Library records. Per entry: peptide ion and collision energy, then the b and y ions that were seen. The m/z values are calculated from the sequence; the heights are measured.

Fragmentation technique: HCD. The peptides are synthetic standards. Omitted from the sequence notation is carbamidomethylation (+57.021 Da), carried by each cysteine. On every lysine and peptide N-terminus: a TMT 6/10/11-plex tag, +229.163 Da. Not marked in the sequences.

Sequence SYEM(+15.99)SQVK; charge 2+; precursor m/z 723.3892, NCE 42
(317.202 m/z, 669) (b(1))
(376.276 m/z, 999) (y(1))
(475.344 m/z, 380) (y(2))
(480.266 m/z, 330) (b(2))
(603.403 m/z, 340) (y(3))
(609.308 m/z, 639) (b(3))
(690.435 m/z, 350) (y(4))
(843.376 m/z, 50) (b(5))
(971.434 m/z, 50) (b(6))

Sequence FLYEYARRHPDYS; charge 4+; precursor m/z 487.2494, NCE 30
(106.050 m/z, 90) (y(1))
(269.113 m/z, 30) (y(2))
(377.239 m/z, 320) (b(1))
(481.193 m/z, 30) (y(4))
(486.225 m/z, 10) (y(11)³⁺)
(490.323 m/z, 509) (b(2))
(501.249 m/z, 30) (y(8)²⁺)
(559.961 m/z, 999) (b(11)³⁺)
(582.781 m/z, 270) (y(9)²⁺)
(614.316 m/z, 120) (b(12)³⁺)
(647.302 m/z, 410) (y(10)²⁺)
(653.386 m/z, 100) (b(3))
(664.869 m/z, 20) (b(8)²⁺)
(728.834 m/z, 160) (y(11)²⁺)
(782.429 m/z, 30) (b(4))

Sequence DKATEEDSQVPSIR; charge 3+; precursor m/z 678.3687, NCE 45
(175.119 m/z, 999) (y(1))
(288.203 m/z, 130) (y(2))
(345.197 m/z, 549) (b(1))
(351.731 m/z, 130) (b(2)²⁺)
(375.235 m/z, 90) (y(3))
(387.250 m/z, 130) (b(3)²⁺)
(437.774 m/z, 140) (b(4)²⁺)
(472.288 m/z, 669) (y(4))
(502.295 m/z, 240) (b(5)²⁺)
(566.816 m/z, 170) (b(6)²⁺)
(571.356 m/z, 150) (y(5))
(624.330 m/z, 699) (b(7)²⁺)
(667.846 m/z, 200) (b(8)²⁺)
(699.415 m/z, 70) (y(6))
(702.455 m/z, 50) (b(2))
(731.875 m/z, 110) (b(9)²⁺)
(773.492 m/z, 30) (b(3))
(786.447 m/z, 579) (y(7))
(901.474 m/z, 90) (y(8))
(1030.516 m/z, 80) (y(9))
(1159.559 m/z, 40) (y(10))
(1247.652 m/z, 50) (b(7))
(1260.607 m/z, 30) (y(11))
(1462.743 m/z, 30) (b(9))

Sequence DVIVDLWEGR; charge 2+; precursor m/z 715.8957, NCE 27
(175.119 m/z, 100) (y(1))
(232.140 m/z, 440) (y(2))
(345.197 m/z, 240) (b(1))
(444.266 m/z, 200) (b(2))
(547.262 m/z, 40) (y(4))
(557.350 m/z, 180) (b(3))
(656.418 m/z, 100) (b(4))
(660.346 m/z, 959) (y(5))
(771.445 m/z, 999) (b(5))
(775.373 m/z, 50) (y(6))
(874.442 m/z, 110) (y(7))
(884.529 m/z, 170) (b(6))
(987.526 m/z, 160) (y(8))
(1070.608 m/z, 60) (b(7))
(1086.594 m/z, 70) (y(9))
(1199.651 m/z, 110) (b(8))

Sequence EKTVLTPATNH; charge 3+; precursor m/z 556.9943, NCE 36
(156.077 m/z, 949) (y(1))
(270.120 m/z, 150) (y(2))
(358.739 m/z, 20) (b(2)²⁺)
(359.213 m/z, 30) (b(1))
(371.167 m/z, 60) (y(3))
(409.263 m/z, 100) (b(3)²⁺)
(442.204 m/z, 10) (y(4))
(458.797 m/z, 320) (b(4)²⁺)
(515.339 m/z, 509) (b(5)²⁺)
(539.257 m/z, 70) (y(5))
(565.863 m/z, 999) (b(6)²⁺)
(614.389 m/z, 60) (b(7)²⁺)
(640.305 m/z, 20) (y(6))
(649.908 m/z, 410) (b(8)²⁺)
(700.432 m/z, 150) (b(9)²⁺)
(716.471 m/z, 10) (b(2))
(757.453 m/z, 130) (b(10)²⁺)
(817.518 m/z, 20) (b(3))
(916.587 m/z, 60) (b(4))
(1029.671 m/z, 80) (b(5))
(1130.719 m/z, 110) (b(6))

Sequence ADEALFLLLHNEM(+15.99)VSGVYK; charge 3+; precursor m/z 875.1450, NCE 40
(301.207 m/z, 60) (b(1))
(376.276 m/z, 350) (y(1))
(416.234 m/z, 210) (b(2))
(539.339 m/z, 360) (y(2))
(545.277 m/z, 200) (b(3))
(616.314 m/z, 470) (b(4))
(638.407 m/z, 70) (y(3))
(676.892 m/z, 40) (b(10)²⁺)
(695.429 m/z, 210) (y(4))
(704.858 m/z, 10) (y(10)²⁺)
(729.398 m/z, 899) (b(5))
(733.914 m/z, 50) (b(11)²⁺)
(761.400 m/z, 10) (y(11)²⁺)
(782.461 m/z, 330) (y(5))
(798.435 m/z, 40) (b(12)²⁺)
(871.953 m/z, 10) (b(13)²⁺)
(876.466 m/z, 999) (b(6))
(881.529 m/z, 120) (y(6))
(989.551 m/z, 679) (b(7))
(1028.565 m/z, 20) (y(7))
(1102.635 m/z, 360) (b(8))
(1215.719 m/z, 110) (b(9))
(1271.650 m/z, 10) (y(9))
(1408.709 m/z, 10) (y(10))

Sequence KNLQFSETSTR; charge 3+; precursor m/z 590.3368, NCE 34
(175.119 m/z, 490) (y(1))
(276.167 m/z, 60) (y(2))
(294.218 m/z, 200) (b(1)²⁺)
(351.239 m/z, 400) (b(2)²⁺)
(363.199 m/z, 50) (y(3))
(407.781 m/z, 480) (b(3)²⁺)
(464.246 m/z, 360) (y(4))
(471.810 m/z, 999) (b(4)²⁺)
(545.345 m/z, 360) (b(5)²⁺)
(587.428 m/z, 30) (b(1))
(588.861 m/z, 260) (b(6)²⁺)
(593.289 m/z, 70) (y(5))
(653.382 m/z, 460) (b(7)²⁺)
(680.321 m/z, 220) (y(6))
(701.471 m/z, 30) (b(2))
(703.906 m/z, 210) (b(8)²⁺)
(747.422 m/z, 130) (b(9)²⁺)
(797.946 m/z, 120) (b(10)²⁺)
(814.555 m/z, 20) (b(3))
(827.389 m/z, 250) (y(7))
(942.614 m/z, 10) (b(4))
(955.448 m/z, 130) (y(8))
(1068.532 m/z, 40) (y(9))
(1182.575 m/z, 50) (y(10))

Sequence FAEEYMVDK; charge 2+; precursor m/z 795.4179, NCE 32
(376.276 m/z, 999) (y(1))
(377.239 m/z, 380) (b(1))
(448.276 m/z, 240) (b(2))
(491.303 m/z, 300) (y(2))
(577.318 m/z, 350) (b(3))
(590.371 m/z, 220) (y(3))
(706.361 m/z, 500) (b(4))
(721.412 m/z, 220) (y(4))
(869.424 m/z, 390) (b(5))
(884.475 m/z, 240) (y(5))
(1000.465 m/z, 350) (b(6))
(1013.518 m/z, 170) (y(6))
(1099.533 m/z, 190) (b(7))
(1142.560 m/z, 140) (y(7))
(1213.597 m/z, 240) (y(8))
(1214.560 m/z, 470) (b(8))

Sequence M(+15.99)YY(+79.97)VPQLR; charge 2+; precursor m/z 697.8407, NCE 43
(175.119 m/z, 999) (y(1))
(288.203 m/z, 450) (y(2))
(377.206 m/z, 100) (b(1))
(416.262 m/z, 50) (y(3))
(513.314 m/z, 609) (y(4))
(540.269 m/z, 140) (b(2))
(612.383 m/z, 110) (y(5))
(783.299 m/z, 150) (b(3))
(855.412 m/z, 80) (y(6))
(882.367 m/z, 130) (b(4))
(1018.476 m/z, 160) (y(7))

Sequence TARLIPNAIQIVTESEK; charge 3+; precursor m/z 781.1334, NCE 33
(279.682 m/z, 50) (b(3)²⁺)
(331.218 m/z, 20) (b(1))
(336.224 m/z, 30) (b(4)²⁺)
(376.276 m/z, 300) (y(1))
(392.766 m/z, 40) (b(5)²⁺)
(441.292 m/z, 20) (b(6)²⁺)
(498.314 m/z, 240) (b(7)²⁺)
(505.318 m/z, 110) (y(2))
(533.832 m/z, 440) (b(8)²⁺)
(558.356 m/z, 30) (b(3))
(590.374 m/z, 350) (b(9)²⁺)
(592.350 m/z, 310) (y(3))
(654.404 m/z, 999) (b(10)²⁺)
(671.440 m/z, 30) (b(4))
(710.945 m/z, 150) (b(11)²⁺)
(721.393 m/z, 190) (y(4))
(760.480 m/z, 60) (b(12)²⁺)
(784.524 m/z, 80) (b(5))
(811.004 m/z, 20) (b(13)²⁺)
(822.441 m/z, 460) (y(5))
(875.525 m/z, 10) (b(14)²⁺)
(921.509 m/z, 300) (y(6))
(995.620 m/z, 80) (b(7))
(1034.593 m/z, 120) (y(7))
(1066.657 m/z, 170) (b(8))
(1162.652 m/z, 80) (y(8))
(1179.741 m/z, 130) (b(9))
(1275.736 m/z, 10) (y(9))
(1307.800 m/z, 100) (b(10))
(1420.884 m/z, 20) (b(11))

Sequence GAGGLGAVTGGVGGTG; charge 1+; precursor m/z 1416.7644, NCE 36
(287.192 m/z, 120) (b(1))
(358.229 m/z, 190) (b(2))
(415.250 m/z, 150) (b(3))
(447.220 m/z, 10) (y(6))
(472.272 m/z, 450) (b(4))
(585.356 m/z, 340) (b(5))
(605.289 m/z, 10) (y(8))
(642.377 m/z, 769) (b(6))
(713.414 m/z, 999) (b(7))
(812.483 m/z, 420) (b(8))
(913.530 m/z, 150) (b(9))
(970.552 m/z, 120) (b(10))
(1027.573 m/z, 260) (b(11))
(1126.642 m/z, 60) (b(12))
(1183.663 m/z, 30) (b(13))
(1240.685 m/z, 20) (b(14))

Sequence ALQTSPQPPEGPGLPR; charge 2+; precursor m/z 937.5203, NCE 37
(175.119 m/z, 110) (y(1))
(272.172 m/z, 260) (y(2))
(301.207 m/z, 909) (b(1))
(385.256 m/z, 30) (y(3))
(411.727 m/z, 10) (y(8)²⁺)
(414.291 m/z, 659) (b(2))
(442.277 m/z, 20) (y(4))
(460.253 m/z, 60) (y(9)²⁺)
(539.330 m/z, 160) (y(5))
(542.350 m/z, 739) (b(3))
(596.352 m/z, 999) (y(6))
(643.398 m/z, 470) (b(4))
(725.394 m/z, 40) (y(7))
(730.430 m/z, 589) (b(5))
(787.420 m/z, 10) (y(15)²⁺)
(822.447 m/z, 140) (y(8))
(827.482 m/z, 30) (b(6))
(919.500 m/z, 829) (y(9))
(955.541 m/z, 599) (b(7))
(1047.558 m/z, 50) (y(10))
(1052.594 m/z, 20) (b(8))
(1144.611 m/z, 739) (y(11))
(1231.643 m/z, 330) (y(12))
(1278.689 m/z, 70) (b(10))
(1332.691 m/z, 350) (y(13))
(1335.711 m/z, 30) (b(11))
(1460.749 m/z, 180) (y(14))
(1489.785 m/z, 10) (b(13))
(1573.833 m/z, 160) (y(15))
(1602.869 m/z, 10) (b(14))
(1699.922 m/z, 50) (b(15))

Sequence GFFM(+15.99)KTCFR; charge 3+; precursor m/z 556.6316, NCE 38
(175.119 m/z, 999) (y(1))
(287.192 m/z, 346) (b(1))
(322.187 m/z, 230) (y(2))
(434.260 m/z, 730) (b(2))
(470.765 m/z, 384) (y(5)²⁺)
(482.218 m/z, 346) (y(3))
(543.315 m/z, 269) (b(5)²⁺)
(581.328 m/z, 500) (b(3))
(583.266 m/z, 230) (y(4))
(593.838 m/z, 192) (b(6)²⁺)
(673.854 m/z, 192) (b(7)²⁺)
(747.388 m/z, 115) (b(8)²⁺)

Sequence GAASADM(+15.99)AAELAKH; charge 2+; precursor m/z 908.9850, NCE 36
(156.077 m/z, 230) (y(1))
(287.192 m/z, 190) (b(1))
(358.229 m/z, 360) (b(2))
(429.266 m/z, 370) (b(3))
(513.335 m/z, 470) (y(2))
(516.298 m/z, 340) (b(4))
(584.372 m/z, 360) (y(3))
(587.335 m/z, 160) (b(5))
(697.456 m/z, 300) (y(4))
(702.362 m/z, 999) (b(6))
(826.498 m/z, 130) (y(5))
(831.450 m/z, 260) (b(13)²⁺)
(849.397 m/z, 60) (b(7))
(897.536 m/z, 210) (y(6))
(920.435 m/z, 60) (b(8))
(968.573 m/z, 150) (y(7))
(991.472 m/z, 70) (b(9))
(1115.608 m/z, 50) (y(8))
(1120.514 m/z, 90) (b(10))
(1233.598 m/z, 60) (b(11))